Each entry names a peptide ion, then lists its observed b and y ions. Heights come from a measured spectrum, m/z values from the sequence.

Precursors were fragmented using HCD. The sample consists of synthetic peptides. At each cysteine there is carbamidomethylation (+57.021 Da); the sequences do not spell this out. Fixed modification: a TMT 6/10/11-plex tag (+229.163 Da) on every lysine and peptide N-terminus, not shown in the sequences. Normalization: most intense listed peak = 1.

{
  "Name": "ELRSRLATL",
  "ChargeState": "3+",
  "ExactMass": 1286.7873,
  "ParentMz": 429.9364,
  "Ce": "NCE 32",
  "productMz": [132.102, 233.150, 314.703, 359.213, 408.756, 436.269, 465.298, 472.297, 492.811, 528.330, 573.372, 660.404],
  "ab": [0.270, 0.180, 0.110, 0.640, 0.430, 0.050, 1.000, 0.040, 0.010, 0.020, 0.010, 0.060],
  "label": ["y1", "y2", "b3++", "b1", "y7++", "b5++", "y8++", "b2", "b6++", "b7++", "y5", "y6"]
}

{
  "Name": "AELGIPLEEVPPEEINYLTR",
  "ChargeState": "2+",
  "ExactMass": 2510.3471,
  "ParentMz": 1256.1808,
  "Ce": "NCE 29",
  "productMz": [175.119, 276.167, 301.207, 389.251, 430.250, 543.334, 552.314, 600.355, 666.357, 713.440, 779.441, 810.492, 908.484, 923.576, 956.507, 1052.619, 1134.579, 1181.661, 1231.632, 1280.730, 1330.700, 1377.783, 1459.743, 1588.785, 1603.878, 1701.869, 1732.921, 1798.922, 1912.006, 1969.028],
  "ab": [0.030, 0.010, 0.050, 0.010, 0.120, 0.140, 0.010, 0.350, 0.030, 1.000, 0.060, 0.020, 0.050, 0.060, 0.010, 0.080, 0.050, 0.180, 0.660, 0.420, 0.100, 0.010, 0.080, 0.050, 0.020, 0.020, 0.020, 0.700, 0.030, 0.060],
  "label": ["y1", "y2", "b1", "y3", "b2", "b3", "y4", "b4", "y5", "b5", "y6", "b6", "y7", "b7", "y16++", "b8", "y9", "b9", "y10", "b10", "y11", "b11", "y12", "y13", "b13", "y14", "b14", "y15", "y16", "y17"]
}

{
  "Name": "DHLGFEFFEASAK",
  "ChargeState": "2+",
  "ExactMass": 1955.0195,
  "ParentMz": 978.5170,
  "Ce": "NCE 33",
  "productMz": [345.197, 376.276, 447.313, 482.256, 534.345, 595.340, 605.382, 652.362, 676.330, 734.425, 799.430, 881.493, 928.473, 1028.561, 1075.541, 1157.604, 1304.672, 1361.694, 1474.778, 1611.837],
  "ab": [1.000, 0.950, 0.270, 0.660, 0.270, 0.390, 0.310, 0.270, 0.140, 0.270, 0.110, 0.240, 0.310, 0.210, 0.150, 0.110, 0.110, 0.250, 0.110, 0.130],
  "label": ["b1", "y1", "y2", "b2", "y3", "b3", "y4", "b4", "b9++", "y5", "b5", "y6", "b6", "y7", "b7", "y8", "y9", "y10", "y11", "y12"]
}

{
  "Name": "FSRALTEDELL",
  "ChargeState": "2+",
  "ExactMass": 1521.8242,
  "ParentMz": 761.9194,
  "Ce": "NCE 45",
  "productMz": [132.102, 245.186, 377.239, 402.750, 453.274, 464.271, 489.255, 517.795, 575.309, 620.372, 639.830, 691.409, 804.493, 832.430, 903.467, 1034.583, 1146.600, 1149.610, 1278.653],
  "ab": [0.130, 0.090, 0.250, 0.040, 0.060, 0.160, 0.030, 0.220, 1.000, 0.090, 0.070, 0.030, 0.020, 0.020, 0.010, 0.050, 0.010, 0.260, 0.020],
  "label": ["y1", "y2", "b1", "b5++", "b6++", "b2", "y4", "b7++", "b8++", "b3", "b9++", "b4", "b5", "y7", "y8", "b7", "y10", "b8", "b9"]
}

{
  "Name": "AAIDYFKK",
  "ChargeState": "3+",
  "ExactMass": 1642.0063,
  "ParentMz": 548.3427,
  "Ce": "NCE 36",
  "productMz": [301.207, 367.270, 372.244, 376.276, 440.805, 485.328, 522.336, 579.850, 600.355, 634.376, 636.392, 671.910, 733.534, 763.419, 880.602, 910.487, 1043.665, 1158.692, 1271.776],
  "ab": [0.170, 0.040, 0.180, 0.170, 0.070, 0.110, 1.000, 0.130, 0.610, 0.100, 0.110, 0.230, 0.050, 0.070, 0.040, 0.050, 0.030, 0.060, 0.010],
  "label": ["b1", "y2++", "b2", "y1", "y3++", "b3", "y4++", "y5++", "b4", "b7++", "y6++", "y7++", "y2", "b5", "y3", "b6", "y4", "y5", "y6"]
}

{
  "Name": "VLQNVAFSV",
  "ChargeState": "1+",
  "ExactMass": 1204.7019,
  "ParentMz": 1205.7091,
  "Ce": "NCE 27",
  "productMz": [329.239, 442.323, 570.381, 684.424, 764.394, 783.493, 854.530, 877.478, 1001.598, 1088.630],
  "ab": [0.210, 0.240, 0.380, 0.530, 0.020, 1.000, 0.950, 0.040, 0.860, 0.410],
  "label": ["b1", "b2", "b3", "b4", "y7", "b5", "b6", "y8", "b7", "b8"]
}

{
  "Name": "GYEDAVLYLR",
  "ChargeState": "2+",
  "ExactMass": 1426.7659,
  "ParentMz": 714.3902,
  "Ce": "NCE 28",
  "productMz": [175.119, 287.192, 288.203, 450.255, 451.266, 489.766, 564.350, 571.298, 579.298, 663.419, 694.325, 734.456, 765.362, 849.483, 864.430, 977.514, 978.525, 1140.578, 1141.589, 1253.661],
  "ab": [0.620, 0.110, 0.100, 0.080, 0.060, 0.070, 0.060, 0.060, 0.170, 0.060, 1.000, 1.000, 0.240, 0.130, 0.450, 0.430, 0.340, 0.190, 0.220, 0.140],
  "label": ["y1", "b1", "y2", "b2", "y3", "y8++", "y4", "y9++", "b3", "y5", "b4", "y6", "b5", "y7", "b6", "b7", "y8", "b8", "y9", "b9"]
}

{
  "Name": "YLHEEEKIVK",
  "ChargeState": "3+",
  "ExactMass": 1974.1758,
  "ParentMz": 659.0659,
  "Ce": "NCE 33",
  "productMz": [322.192, 376.276, 386.713, 393.234, 451.234, 473.347, 475.344, 506.318, 515.756, 537.868, 588.428, 602.389, 643.377, 666.911, 694.385, 735.440, 750.927, 772.419, 791.982, 800.461, 945.686, 1030.504, 1203.771],
  "ab": [0.030, 0.730, 0.030, 0.800, 0.070, 0.690, 0.470, 0.640, 0.030, 0.620, 0.280, 0.830, 0.280, 0.670, 0.500, 1.000, 0.370, 0.250, 0.660, 0.310, 0.040, 0.130, 0.030],
  "label": ["b3++", "y1", "b4++", "b1", "b5++", "y4++", "y2", "b2", "b6++", "y5++", "y3", "y6++", "b3", "y7++", "b7++", "y8++", "b8++", "b4", "y9++", "b9++", "y4", "b6", "y6"]
}

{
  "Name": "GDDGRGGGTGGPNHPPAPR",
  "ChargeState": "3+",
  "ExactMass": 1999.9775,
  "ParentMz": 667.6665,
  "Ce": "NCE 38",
  "productMz": [175.119, 269.161, 272.172, 343.209, 365.688, 402.219, 440.262, 517.246, 530.254, 537.314, 558.765, 574.267, 607.292, 664.313, 674.373, 732.843, 742.877, 800.390, 844.411, 885.469, 942.490, 999.512, 1214.603, 1271.624, 1327.619],
  "ab": [0.300, 0.100, 0.200, 0.050, 0.070, 0.270, 0.330, 0.470, 0.040, 1.000, 0.130, 0.040, 0.040, 0.500, 0.100, 0.170, 0.450, 0.150, 0.050, 0.090, 0.060, 0.090, 0.040, 0.130, 0.140],
  "label": ["y1", "y5++", "y2", "y3", "b5++", "b2", "y4", "b3", "b10++", "y5", "b11++", "b4", "b12++", "b13++", "y6", "b14++", "y16++", "y17++", "b7", "y8", "y9", "y10", "y13", "y14", "b13"]
}